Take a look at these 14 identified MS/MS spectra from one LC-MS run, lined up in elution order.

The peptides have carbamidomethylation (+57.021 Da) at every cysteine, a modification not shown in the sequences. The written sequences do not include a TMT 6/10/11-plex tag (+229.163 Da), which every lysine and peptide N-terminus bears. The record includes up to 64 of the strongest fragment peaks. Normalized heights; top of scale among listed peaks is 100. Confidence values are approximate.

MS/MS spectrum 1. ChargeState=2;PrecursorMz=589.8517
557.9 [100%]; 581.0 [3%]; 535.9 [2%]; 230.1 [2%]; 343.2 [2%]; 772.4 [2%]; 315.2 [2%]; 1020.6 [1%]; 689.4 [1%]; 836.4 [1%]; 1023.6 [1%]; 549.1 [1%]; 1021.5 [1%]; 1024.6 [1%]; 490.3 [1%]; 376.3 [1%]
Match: LMSGANK (0.90)
What each peak is: 376.3 is y1; 490.3 is y2; 343.2 is b1; 689.4 is b5; 581.0 is p-H2O^2+

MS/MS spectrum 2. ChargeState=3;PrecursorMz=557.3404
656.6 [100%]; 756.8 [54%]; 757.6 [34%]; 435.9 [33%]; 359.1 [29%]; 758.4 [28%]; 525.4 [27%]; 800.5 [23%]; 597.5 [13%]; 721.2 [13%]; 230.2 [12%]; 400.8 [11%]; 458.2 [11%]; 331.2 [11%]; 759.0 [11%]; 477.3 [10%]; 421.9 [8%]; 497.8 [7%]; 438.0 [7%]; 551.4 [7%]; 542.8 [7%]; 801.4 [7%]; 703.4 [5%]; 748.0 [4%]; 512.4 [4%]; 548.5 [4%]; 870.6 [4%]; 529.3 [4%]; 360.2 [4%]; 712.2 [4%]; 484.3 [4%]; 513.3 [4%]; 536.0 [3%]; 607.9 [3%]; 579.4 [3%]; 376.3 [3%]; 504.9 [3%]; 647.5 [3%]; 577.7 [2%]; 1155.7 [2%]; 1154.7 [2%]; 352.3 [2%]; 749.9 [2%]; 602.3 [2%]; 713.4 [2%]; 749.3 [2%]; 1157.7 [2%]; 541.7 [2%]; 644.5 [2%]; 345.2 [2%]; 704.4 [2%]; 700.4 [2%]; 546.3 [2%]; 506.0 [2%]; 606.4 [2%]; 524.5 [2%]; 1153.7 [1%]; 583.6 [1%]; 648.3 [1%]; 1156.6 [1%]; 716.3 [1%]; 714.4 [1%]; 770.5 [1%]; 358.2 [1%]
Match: EPGKPPETK (0.99)
What each peak is: 376.3 is y1; 477.3 is y2; 703.4 is y4; 800.5 is y5; 400.8 is y5^2+; 579.4 is y6^2+; 607.9 is y7^2+; 656.6 is y8^2+; 359.1 is b1; 870.6 is b4; 435.9 is b4^2+; 484.3 is b5^2+; 597.5 is b7^2+; 647.5 is y8-H2O^2+; 331.2 is a1; 551.4 is p-H2O^3+; 360.2 is b1 iso1; 704.4 is y4 iso1; 801.4 is y5 iso1

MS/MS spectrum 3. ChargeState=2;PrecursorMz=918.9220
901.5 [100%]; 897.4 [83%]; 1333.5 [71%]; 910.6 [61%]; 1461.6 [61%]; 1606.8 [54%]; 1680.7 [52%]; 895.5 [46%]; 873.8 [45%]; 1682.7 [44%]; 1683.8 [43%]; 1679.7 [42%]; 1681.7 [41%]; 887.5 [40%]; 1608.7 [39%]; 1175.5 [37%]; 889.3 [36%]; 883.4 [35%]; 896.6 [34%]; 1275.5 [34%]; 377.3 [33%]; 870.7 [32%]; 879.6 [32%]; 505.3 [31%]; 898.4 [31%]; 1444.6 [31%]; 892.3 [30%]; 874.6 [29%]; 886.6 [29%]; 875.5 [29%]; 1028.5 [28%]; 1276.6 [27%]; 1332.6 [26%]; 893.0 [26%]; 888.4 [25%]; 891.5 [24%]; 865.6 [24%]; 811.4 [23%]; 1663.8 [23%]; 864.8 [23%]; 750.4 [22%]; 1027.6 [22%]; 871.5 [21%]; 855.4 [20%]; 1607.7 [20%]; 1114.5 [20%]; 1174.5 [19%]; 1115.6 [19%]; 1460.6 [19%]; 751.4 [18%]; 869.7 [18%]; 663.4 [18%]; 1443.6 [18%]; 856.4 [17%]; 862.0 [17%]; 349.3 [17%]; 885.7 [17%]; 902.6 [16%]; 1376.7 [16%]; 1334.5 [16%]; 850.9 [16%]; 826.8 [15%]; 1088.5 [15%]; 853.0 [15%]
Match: FQGTSYNSCTTEGR (0.99)
What each peak is: 1174.5 is y10; 1275.5 is y11; 1332.6 is y12; 1460.6 is y13; 377.3 is b1; 505.3 is b2; 663.4 is b4; 750.4 is b5; 1027.6 is b7; 1114.5 is b8; 1443.6 is y13-NH3; 895.5 is b6-H2O; 349.3 is a1; 1276.6 is y11 iso1

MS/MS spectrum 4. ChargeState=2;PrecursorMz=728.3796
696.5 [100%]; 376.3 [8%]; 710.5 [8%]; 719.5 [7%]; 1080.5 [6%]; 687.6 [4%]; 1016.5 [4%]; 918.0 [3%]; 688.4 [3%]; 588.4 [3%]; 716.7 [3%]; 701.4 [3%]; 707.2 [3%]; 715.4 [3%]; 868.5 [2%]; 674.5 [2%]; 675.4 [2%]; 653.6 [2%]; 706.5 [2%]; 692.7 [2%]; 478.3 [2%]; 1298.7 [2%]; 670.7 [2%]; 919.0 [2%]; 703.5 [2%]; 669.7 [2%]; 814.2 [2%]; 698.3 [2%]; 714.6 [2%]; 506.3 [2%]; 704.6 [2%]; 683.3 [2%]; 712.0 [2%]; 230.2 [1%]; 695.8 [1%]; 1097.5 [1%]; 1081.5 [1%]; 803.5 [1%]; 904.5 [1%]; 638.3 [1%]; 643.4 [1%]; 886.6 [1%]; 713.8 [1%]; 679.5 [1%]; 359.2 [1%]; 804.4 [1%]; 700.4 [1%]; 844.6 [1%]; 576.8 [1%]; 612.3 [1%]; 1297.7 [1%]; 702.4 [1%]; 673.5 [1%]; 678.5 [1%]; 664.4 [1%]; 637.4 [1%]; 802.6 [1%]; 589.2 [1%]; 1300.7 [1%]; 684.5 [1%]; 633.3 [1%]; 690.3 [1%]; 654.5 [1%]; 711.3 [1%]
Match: EFM(+15.99)QSPDK (0.90)
What each peak is: 376.3 is y1; 588.4 is y3; 868.5 is b5; 1080.5 is b7; 719.5 is p-H2O^2+; 589.2 is y3 iso1; 1081.5 is b7 iso1

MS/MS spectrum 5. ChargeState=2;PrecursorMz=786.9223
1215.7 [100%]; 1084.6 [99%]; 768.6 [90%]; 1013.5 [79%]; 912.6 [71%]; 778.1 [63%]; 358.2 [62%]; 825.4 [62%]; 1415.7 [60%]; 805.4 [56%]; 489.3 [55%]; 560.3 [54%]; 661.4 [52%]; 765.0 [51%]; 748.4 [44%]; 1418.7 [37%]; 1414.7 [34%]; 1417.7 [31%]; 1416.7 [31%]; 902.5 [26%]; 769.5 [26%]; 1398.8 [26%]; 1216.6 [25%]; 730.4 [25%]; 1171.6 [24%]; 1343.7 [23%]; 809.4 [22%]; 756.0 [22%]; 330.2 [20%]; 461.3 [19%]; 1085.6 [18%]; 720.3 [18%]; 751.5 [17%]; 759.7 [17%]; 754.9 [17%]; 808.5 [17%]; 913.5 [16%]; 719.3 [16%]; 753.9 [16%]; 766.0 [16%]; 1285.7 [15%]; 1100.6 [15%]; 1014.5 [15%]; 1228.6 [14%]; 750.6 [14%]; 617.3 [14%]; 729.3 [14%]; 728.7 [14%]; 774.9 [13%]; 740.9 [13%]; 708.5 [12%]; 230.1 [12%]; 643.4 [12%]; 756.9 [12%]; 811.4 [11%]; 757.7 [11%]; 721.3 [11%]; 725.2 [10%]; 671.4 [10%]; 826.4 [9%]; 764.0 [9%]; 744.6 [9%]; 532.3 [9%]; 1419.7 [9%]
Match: QMATSGPPTAGGLR (0.99)
What each peak is: 671.4 is y7; 768.6 is y8; 825.4 is y9; 912.6 is y10; 1013.5 is y11; 1084.6 is y12; 1215.7 is y13; 358.2 is b1; 489.3 is b2; 560.3 is b3; 661.4 is b4; 748.4 is b5; 805.4 is b6; 902.5 is b7; 1100.6 is b9; 1171.6 is b10; 1228.6 is b11; 1285.7 is b12; 1398.8 is b13; 751.5 is y8-NH3; 643.4 is b4-H2O; 730.4 is b5-H2O; 330.2 is a1; 461.3 is a2; 532.3 is a3; 778.1 is p-H2O^2+; 769.5 is y8 iso1; 826.4 is y9 iso1; 913.5 is y10 iso1; 1014.5 is y11 iso1; 1085.6 is y12 iso1; 1216.6 is y13 iso1

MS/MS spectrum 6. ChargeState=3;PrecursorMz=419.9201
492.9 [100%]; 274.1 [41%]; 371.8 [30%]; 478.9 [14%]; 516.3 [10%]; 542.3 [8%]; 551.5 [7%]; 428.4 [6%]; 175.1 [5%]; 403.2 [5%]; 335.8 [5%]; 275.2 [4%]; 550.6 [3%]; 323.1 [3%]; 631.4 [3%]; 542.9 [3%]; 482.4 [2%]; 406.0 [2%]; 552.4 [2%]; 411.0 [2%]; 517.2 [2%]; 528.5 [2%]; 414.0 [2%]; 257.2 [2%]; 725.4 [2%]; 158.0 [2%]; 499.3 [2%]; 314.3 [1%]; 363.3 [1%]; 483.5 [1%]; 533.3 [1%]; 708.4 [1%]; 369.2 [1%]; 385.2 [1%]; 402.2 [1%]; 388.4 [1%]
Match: RLQDLEVR (0.99)
What each peak is: 175.1 is y1; 274.1 is y2; 403.2 is y3; 516.3 is y4; 631.4 is y5; 371.8 is b4^2+; 492.9 is b6^2+; 542.3 is b7^2+; 482.4 is b2-NH3; 517.2 is y4 iso1

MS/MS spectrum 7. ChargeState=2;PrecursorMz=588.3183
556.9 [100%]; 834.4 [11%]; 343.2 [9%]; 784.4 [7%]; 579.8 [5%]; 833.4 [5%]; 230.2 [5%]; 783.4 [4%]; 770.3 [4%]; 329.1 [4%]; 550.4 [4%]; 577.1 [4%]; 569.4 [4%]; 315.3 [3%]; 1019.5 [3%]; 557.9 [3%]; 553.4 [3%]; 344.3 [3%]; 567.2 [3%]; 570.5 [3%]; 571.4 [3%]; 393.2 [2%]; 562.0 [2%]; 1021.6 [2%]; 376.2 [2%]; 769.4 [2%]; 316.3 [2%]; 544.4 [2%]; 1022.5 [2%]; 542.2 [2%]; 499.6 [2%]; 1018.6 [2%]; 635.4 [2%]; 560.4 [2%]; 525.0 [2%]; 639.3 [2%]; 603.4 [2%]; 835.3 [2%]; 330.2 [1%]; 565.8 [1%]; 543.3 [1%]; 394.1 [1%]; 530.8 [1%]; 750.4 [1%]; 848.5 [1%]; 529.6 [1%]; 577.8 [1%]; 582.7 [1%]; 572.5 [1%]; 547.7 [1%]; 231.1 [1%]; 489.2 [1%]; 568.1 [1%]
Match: IPEVDM(+15.99)AR (0.90)
What each peak is: 393.2 is y3; 833.4 is y7; 343.2 is b1; 569.4 is b3; 783.4 is b5; 376.2 is y3-NH3; 315.3 is a1

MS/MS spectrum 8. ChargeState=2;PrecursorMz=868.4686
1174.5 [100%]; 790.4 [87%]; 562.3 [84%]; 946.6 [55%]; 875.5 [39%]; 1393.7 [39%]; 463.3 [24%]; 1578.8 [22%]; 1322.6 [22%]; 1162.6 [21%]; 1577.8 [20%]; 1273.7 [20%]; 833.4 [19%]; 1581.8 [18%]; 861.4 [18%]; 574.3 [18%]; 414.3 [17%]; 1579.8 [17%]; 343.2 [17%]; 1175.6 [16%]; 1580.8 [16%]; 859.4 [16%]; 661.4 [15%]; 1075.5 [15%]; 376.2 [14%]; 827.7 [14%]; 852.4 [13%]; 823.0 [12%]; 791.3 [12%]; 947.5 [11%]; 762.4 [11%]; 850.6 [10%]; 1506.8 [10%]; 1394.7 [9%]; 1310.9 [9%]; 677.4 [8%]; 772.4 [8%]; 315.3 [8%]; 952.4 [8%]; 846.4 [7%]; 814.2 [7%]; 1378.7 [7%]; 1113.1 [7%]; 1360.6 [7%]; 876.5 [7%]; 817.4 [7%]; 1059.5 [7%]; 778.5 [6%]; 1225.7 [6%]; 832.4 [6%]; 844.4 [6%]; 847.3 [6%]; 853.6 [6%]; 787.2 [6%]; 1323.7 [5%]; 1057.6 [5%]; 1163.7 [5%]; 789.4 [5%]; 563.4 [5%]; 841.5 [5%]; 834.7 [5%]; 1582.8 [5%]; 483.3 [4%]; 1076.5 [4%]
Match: LACSEAPTDVSK (0.99)
What each peak is: 376.2 is y1; 463.3 is y2; 562.3 is y3; 677.4 is y4; 778.5 is y5; 875.5 is y6; 946.6 is y7; 1075.5 is y8; 1162.6 is y9; 1322.6 is y10; 1393.7 is y11; 343.2 is b1; 414.3 is b2; 574.3 is b3; 661.4 is b4; 790.4 is b5; 861.4 is b6; 1059.5 is b8; 1174.5 is b9; 1273.7 is b10; 1360.6 is b11; 1057.6 is y8-H2O; 772.4 is b5-H2O; 844.4 is b6-NH3; 315.3 is a1; 762.4 is a5; 833.4 is a6; 859.4 is p-H2O^2+; 563.4 is y3 iso1; 791.3 is b5 iso1; 876.5 is y6 iso1; 947.5 is y7 iso1; 1076.5 is y8 iso1; 1163.7 is y9 iso1; 1175.6 is b9 iso1; 1323.7 is y10 iso1; 1394.7 is y11 iso1

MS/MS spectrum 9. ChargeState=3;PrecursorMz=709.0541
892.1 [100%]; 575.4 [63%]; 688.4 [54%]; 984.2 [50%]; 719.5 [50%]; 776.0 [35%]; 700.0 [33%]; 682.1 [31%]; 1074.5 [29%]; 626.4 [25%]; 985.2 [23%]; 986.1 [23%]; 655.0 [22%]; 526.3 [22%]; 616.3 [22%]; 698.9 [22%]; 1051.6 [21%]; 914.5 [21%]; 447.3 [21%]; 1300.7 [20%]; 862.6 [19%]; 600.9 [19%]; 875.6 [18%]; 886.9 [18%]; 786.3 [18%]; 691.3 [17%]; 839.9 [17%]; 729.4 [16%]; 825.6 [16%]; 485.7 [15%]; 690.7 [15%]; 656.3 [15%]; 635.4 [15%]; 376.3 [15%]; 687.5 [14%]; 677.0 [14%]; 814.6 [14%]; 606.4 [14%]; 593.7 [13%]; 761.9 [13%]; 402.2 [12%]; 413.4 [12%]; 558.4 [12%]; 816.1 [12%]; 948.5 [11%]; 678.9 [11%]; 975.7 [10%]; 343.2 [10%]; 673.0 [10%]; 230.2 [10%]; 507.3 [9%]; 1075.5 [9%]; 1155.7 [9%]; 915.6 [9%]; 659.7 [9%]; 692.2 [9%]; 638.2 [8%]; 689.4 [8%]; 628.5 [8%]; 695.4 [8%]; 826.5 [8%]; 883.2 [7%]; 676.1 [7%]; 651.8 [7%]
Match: GDTLIGQCPEHLQAK (0.99)
What each peak is: 376.3 is y1; 447.3 is y2; 575.4 is y3; 688.4 is y4; 825.6 is y5; 413.4 is y5^2+; 1051.6 is y7; 526.3 is y7^2+; 606.4 is y8^2+; 698.9 is y10^2+; 862.6 is y13^2+; 402.2 is b2; 616.3 is b4; 729.4 is b5; 914.5 is b7; 1074.5 is b8; 1300.7 is b10; 719.5 is b11^2+; 776.0 is b12^2+; 839.9 is b13^2+; 875.6 is b14^2+; 689.4 is y4 iso1; 826.5 is y5 iso1; 915.6 is b7 iso1; 1075.5 is b8 iso1

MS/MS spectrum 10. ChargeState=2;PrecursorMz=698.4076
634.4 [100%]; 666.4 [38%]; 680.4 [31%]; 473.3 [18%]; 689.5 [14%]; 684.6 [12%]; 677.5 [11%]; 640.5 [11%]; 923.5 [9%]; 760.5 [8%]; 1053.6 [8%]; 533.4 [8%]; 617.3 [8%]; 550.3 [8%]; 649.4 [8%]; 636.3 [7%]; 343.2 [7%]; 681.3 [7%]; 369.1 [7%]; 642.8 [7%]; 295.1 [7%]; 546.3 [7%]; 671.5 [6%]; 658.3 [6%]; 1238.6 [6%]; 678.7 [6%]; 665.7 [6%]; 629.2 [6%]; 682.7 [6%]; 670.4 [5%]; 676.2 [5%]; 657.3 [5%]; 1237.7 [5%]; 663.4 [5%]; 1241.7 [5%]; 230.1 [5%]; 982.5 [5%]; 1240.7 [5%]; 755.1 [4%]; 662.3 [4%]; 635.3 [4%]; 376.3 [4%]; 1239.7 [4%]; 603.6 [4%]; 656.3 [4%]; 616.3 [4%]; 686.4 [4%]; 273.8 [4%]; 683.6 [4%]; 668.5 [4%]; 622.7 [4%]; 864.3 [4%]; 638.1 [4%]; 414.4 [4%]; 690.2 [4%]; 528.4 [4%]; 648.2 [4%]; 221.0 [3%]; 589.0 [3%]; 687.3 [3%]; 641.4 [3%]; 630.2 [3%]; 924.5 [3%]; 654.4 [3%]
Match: IASQMYPK (0.90)
What each peak is: 376.3 is y1; 636.3 is y3; 982.5 is y6; 1053.6 is y7; 343.2 is b1; 414.4 is b2; 760.5 is b5; 923.5 is b6; 473.3 is y2 or a3; 689.5 is p-H2O^2+; 924.5 is b6 iso1

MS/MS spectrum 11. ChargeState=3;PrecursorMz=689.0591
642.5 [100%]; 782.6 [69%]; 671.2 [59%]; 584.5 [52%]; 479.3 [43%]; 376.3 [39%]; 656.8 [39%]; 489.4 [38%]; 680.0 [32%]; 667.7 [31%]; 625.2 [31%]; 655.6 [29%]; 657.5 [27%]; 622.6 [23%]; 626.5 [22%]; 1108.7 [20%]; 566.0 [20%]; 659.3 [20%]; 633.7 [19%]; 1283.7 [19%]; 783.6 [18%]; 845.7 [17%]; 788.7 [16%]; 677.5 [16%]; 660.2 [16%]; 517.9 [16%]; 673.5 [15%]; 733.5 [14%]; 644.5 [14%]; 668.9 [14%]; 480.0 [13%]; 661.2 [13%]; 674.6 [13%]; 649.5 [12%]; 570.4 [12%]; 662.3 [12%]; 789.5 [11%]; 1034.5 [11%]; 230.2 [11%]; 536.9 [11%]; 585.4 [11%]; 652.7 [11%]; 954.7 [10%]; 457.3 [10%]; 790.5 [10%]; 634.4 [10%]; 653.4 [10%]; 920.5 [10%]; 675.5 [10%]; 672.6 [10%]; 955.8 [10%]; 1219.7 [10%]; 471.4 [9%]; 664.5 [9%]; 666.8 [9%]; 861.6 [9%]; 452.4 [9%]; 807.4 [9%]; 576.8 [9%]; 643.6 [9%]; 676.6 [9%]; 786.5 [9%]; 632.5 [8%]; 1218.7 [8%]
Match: LAGIVVPNDGNCHLK (0.99)
What each peak is: 376.3 is y1; 489.4 is y2; 626.5 is y3; 786.5 is y4; 479.3 is y6^2+; 536.9 is y7^2+; 1283.7 is y9; 642.5 is y9^2+; 584.5 is b4; 782.6 is b6; 1108.7 is b9; 845.7 is b14^2+; 471.4 is b3 or y2-H2O; 585.4 is b4 iso1; 783.6 is b6 iso1

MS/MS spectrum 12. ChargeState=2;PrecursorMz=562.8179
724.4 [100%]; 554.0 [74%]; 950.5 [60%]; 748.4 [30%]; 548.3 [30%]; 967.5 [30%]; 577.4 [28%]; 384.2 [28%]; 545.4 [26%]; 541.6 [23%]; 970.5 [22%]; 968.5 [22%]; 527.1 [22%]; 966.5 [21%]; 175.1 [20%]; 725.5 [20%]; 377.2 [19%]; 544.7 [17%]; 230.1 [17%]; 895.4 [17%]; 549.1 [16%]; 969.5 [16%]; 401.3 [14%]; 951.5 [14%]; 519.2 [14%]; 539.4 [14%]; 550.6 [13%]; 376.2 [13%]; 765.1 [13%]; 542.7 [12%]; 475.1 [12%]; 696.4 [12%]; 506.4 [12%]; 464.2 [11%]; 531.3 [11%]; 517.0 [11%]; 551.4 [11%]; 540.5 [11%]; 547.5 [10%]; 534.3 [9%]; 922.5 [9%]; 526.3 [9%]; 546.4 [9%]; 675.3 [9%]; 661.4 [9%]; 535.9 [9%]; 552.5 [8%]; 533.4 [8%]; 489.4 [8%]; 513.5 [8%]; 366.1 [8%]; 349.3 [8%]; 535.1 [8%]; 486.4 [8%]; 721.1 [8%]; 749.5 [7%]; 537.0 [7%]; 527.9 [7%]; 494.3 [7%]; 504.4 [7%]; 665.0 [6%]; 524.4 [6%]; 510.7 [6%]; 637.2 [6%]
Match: FSLFPER (0.95)
What each peak is: 175.1 is y1; 401.3 is y3; 548.3 is y4; 661.4 is y5; 748.4 is y6; 377.2 is b1; 464.2 is b2; 577.4 is b3; 724.4 is b4; 950.5 is b6; 384.2 is y3-NH3; 349.3 is a1; 696.4 is a4; 922.5 is a6; 554.0 is p-H2O^2+; 725.5 is b4 iso1; 749.5 is y6 iso1; 951.5 is b6 iso1

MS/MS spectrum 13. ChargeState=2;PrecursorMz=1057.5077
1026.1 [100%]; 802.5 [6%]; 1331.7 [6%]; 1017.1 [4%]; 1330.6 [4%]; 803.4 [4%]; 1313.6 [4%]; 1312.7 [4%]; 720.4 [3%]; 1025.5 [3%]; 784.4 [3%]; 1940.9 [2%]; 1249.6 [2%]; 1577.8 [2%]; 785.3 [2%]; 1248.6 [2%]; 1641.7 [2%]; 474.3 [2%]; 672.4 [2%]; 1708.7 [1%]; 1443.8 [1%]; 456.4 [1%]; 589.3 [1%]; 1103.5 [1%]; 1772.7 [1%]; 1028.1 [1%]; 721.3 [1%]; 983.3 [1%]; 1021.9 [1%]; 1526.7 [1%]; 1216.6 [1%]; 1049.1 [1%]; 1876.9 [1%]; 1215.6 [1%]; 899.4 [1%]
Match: LLACDGNEIDTM(+15.99)FVDR (0.90)
What each peak is: 899.4 is y7; 456.4 is b2; 802.5 is b5; 1215.6 is b9; 1330.6 is b10; 1313.6 is b10-NH3

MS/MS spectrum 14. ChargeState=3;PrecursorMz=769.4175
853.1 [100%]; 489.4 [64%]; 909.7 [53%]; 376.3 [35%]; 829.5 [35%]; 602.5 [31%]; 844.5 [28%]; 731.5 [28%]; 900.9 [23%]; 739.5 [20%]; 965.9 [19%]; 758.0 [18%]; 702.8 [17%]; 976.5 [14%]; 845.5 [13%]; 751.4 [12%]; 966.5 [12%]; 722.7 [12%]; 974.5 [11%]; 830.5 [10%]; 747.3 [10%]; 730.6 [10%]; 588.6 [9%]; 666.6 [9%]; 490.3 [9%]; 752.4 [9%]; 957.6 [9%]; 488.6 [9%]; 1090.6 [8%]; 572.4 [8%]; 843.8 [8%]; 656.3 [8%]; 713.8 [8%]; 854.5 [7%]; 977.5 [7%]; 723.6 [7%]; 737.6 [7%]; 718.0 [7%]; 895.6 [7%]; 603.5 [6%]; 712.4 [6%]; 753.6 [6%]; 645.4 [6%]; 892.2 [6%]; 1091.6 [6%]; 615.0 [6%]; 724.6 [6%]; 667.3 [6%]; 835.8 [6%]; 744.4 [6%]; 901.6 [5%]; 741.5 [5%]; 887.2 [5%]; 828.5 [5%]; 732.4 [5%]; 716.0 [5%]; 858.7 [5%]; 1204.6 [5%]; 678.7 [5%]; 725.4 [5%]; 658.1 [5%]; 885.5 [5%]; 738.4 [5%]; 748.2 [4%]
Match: DLNTGVFNNQENEILK (0.99)
What each peak is: 376.3 is y1; 489.4 is y2; 602.5 is y3; 731.5 is y4; 845.5 is y5; 974.5 is y6; 739.5 is y10^2+; 572.4 is b3; 829.5 is b6; 976.5 is b7; 1090.6 is b8; 1204.6 is b9; 853.1 is b13^2+; 909.7 is b14^2+; 965.9 is b15^2+; 828.5 is y5-NH3; 656.3 is b4-NH3; 712.4 is b5-H2O; 645.4 is a4; 490.3 is y2 iso1; 603.5 is y3 iso1; 732.4 is y4 iso1; 830.5 is b6 iso1; 977.5 is b7 iso1; 1091.6 is b8 iso1

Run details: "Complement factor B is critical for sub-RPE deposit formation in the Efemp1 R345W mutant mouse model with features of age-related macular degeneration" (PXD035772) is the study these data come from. Source organism: Mus musculus. Enzyme used for proteolysis: trypsin. Setup: Orbitrap Fusion Lumos, CID. Fragments were measured at unit resolution, so match them within 0.5 m/z.